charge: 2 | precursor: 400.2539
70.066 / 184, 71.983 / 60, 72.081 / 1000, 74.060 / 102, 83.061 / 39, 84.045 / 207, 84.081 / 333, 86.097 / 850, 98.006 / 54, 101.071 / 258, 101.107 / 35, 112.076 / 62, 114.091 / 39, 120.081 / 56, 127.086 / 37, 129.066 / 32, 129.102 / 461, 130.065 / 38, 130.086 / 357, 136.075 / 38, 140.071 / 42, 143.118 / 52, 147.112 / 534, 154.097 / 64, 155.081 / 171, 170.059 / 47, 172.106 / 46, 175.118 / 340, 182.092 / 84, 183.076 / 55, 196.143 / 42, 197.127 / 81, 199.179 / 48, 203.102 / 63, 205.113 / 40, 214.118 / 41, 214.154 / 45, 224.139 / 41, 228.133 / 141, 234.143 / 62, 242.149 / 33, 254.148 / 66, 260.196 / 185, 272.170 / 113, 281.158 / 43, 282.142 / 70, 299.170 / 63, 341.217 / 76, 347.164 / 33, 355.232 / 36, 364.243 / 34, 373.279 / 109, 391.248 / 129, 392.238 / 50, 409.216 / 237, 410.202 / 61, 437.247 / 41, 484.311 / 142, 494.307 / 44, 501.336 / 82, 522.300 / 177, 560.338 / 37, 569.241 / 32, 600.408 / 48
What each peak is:
mz,ion
72.081,immonium V
84.045,immonium Q-NH3
84.081,immonium K-NH3
86.097,immonium L/I
101.071,a1
101.107,immonium K
129.102,y1-H2O
130.086,y1-NH3
147.112,y1
172.106,a2
182.092,b2-H2O
183.076,b2-NH3
214.154,int QL-CO
228.133,int VQ
242.149,int QL
260.196,y2
281.158,b3-H2O
282.142,b3-NH3
299.170,b3
341.217,int VQL
355.232,int QLL
373.279,y3
391.248,precursor-H2O++
409.216,b4-H2O
410.202,b4-NH3
484.311,y4-NH3
501.336,y4
522.300,b5-H2O
600.408,y5
First choice: QAVQLLK
Chance of being right: 0.98
Competing matches: none
Mods: none
Elemental formula: C36H66N10O10
Error: -3.9 ppm
Bonds covered: 5 of 6
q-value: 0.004
Protein match: Arsenate reductase (arsC, A0A0K2GC24)
Residues: 17-23
Protein's organism: Nitrospira moscoviensis
Residues the ladder does not order: Q1-A2

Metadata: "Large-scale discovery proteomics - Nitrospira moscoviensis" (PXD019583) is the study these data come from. This sample is of Nitrospira moscoviensis origin. Protein digestion was performed with trypsin. Acquired on Q Exactive.